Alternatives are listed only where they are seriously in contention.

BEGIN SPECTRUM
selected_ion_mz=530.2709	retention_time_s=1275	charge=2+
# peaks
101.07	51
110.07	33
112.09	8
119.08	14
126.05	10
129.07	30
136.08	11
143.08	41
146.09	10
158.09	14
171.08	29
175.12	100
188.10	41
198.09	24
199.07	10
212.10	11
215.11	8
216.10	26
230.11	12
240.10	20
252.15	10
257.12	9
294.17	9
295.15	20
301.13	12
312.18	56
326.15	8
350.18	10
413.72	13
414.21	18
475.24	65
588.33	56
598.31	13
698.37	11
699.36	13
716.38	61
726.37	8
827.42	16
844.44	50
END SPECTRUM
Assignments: immonium Q (101.07); immonium H (110.07); immonium R-NH3 (112.09); immonium Y (136.08); y1-NH3 (158.09); y1 (175.12); a2 (188.10); b2-H2O (198.09); b2-NH3 (199.07); int(TQ-H2O) (212.10); b2 (216.10); int(TQ) (230.11); int(QQ) (257.12); y2-H2O (294.17); y2-NH3 (295.15); int(YH) (301.13); y2 (312.18); b3-H2O (326.15); y5-NH3^2 (350.18); y6-NH3^2 (414.21); y3 (475.24); y4 (588.33); y5-NH3 (699.36); y5 (716.38); y6-NH3 (827.42); y6 (844.44)
Candidates:
- NTQQLYHR [0.99]
PTMs: none
Chemical formula: C45H70N16O14
Calculated mass: 1058.5257 Da
Precursor error: +1.4 ppm
Explained intensity: 77%
Cleavages seen: 6 of 7
Precursor neutral mass: 1058.527 Da

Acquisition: Derived from Synechococcus elongatus PCC 7942 = FACHB-805. For digestion, trypsin was used. Spectrometer: Q Exactive.